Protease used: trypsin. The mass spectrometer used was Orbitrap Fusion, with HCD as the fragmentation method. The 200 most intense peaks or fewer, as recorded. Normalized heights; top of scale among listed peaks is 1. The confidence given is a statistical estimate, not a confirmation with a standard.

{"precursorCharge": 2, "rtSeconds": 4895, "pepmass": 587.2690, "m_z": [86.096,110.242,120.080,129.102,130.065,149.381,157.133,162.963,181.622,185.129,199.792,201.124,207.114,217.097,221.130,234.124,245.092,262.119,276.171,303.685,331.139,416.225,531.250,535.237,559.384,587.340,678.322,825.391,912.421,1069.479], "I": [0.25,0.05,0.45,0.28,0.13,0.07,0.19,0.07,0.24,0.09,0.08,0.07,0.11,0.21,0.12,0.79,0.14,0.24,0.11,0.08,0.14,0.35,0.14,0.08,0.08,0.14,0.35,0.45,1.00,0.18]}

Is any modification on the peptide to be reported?
None.

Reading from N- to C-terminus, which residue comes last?
Arginine, i.e. R.

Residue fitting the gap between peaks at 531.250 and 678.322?
The separation is 147.072, consistent with phenylalanine (F) at residue mass 147.068.

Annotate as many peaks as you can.
y4 = 416.225, y5 = 531.250, y6 = 678.322, y7 = 825.391, y8 = 912.421, b2 = 262.119, b2-17 = 245.092, b3-18 = 331.139, a2 = 234.124, immonium F = 120.080

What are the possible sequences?
  NFSFFDSGPR (99%)

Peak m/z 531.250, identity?
The identity of the m/z 531.250 peak is y5: the last 5 residues (DSGPR), charge 1+.